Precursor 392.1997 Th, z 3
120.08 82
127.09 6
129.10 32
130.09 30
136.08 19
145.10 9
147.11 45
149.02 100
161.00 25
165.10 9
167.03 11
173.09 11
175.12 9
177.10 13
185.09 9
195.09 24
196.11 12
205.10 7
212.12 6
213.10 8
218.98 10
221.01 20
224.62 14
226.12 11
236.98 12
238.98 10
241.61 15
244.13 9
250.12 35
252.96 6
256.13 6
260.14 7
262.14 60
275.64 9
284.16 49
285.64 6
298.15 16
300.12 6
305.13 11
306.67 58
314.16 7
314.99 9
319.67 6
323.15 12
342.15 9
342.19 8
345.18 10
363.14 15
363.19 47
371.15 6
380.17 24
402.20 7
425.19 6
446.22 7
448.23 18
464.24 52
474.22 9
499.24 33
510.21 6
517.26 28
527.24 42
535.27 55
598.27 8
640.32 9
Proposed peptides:
  GQHGFIATTDK - near certain, 99%
Modified residues: none | Elemental formula: C51H79N15O17 | Precursor error: -0.5 ppm | Intensity explained: 54% | Backbone bonds with an ion: 8 of 10 | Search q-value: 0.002 | Organism: Salpingoeca rosetta | Order not shown by the fragments: G1-H3
Labelled peaks:
120.08	Imm-F
129.10	y_1-H2O+
130.09	y_1-NH3+
147.11	y_1+
173.09	y_3-H2O++
177.10	int. GF-CO
195.09	int. HG
205.10	int. GF
244.13	y_2-H2O+
262.14	y_2+
305.13	b_3-H2O+
323.15	b_3+
345.18	y_3-H2O+
363.14	b_4-NH3+
363.19	y_3+
380.17	b_4+
446.22	y_4-H2O+
448.23	b_9-H2O++
464.24	y_4+
499.24	a_5+
510.21	b_5-NH3+
517.26	y_5-H2O+
527.24	b_5+
535.27	y_5+
640.32	b_6+

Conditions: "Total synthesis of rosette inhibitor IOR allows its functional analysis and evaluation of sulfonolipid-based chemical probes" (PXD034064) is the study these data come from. Proteolytic enzyme: trypsin.